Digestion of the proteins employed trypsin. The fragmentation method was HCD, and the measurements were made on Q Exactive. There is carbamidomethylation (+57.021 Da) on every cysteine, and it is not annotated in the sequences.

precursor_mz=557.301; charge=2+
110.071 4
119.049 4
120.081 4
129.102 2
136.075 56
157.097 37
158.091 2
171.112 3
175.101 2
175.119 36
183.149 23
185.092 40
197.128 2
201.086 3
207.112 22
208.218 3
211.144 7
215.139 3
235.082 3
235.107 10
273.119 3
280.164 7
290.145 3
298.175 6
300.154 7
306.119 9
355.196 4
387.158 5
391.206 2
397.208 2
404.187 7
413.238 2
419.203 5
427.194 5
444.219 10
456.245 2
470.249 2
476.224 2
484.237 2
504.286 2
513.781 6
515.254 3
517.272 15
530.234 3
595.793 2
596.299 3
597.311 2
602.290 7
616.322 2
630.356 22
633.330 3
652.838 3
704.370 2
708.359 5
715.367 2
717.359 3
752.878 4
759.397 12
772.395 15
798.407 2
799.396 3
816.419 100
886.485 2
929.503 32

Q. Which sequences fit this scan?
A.
1) SPIGELINDR, probability 99%

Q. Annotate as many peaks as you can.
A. 157.097 a2; 158.091 y1-NH3; 171.112 internal-IG; 175.119 y1; 183.149 internal-PI-CO; 185.092 b2; 211.144 internal-PI; 273.119 y2-NH3; 280.164 b3-H2O; 290.145 y2; 298.175 b3; 300.154 internal-IGE; 355.196 b4; 387.158 y3-NH3; 397.208 internal-PIGE; 404.187 y3; 413.238 internal-IGEL; 456.245 y8-H2O++; 484.237 b5; 513.781 y9++; 517.272 y4; 630.356 y5; 759.397 y6; 798.407 y7-H2O; 799.396 y7-NH3; 816.419 y7; 929.503 y8

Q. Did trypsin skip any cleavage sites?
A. No site was missed.

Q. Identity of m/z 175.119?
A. The annotation at m/z 175.119 is y1, which stands for the last residue (R), charge 1+.

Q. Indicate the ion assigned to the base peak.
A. m/z 816.419 represents y7, namely the last 7 residues (GELINDR), charge 1+.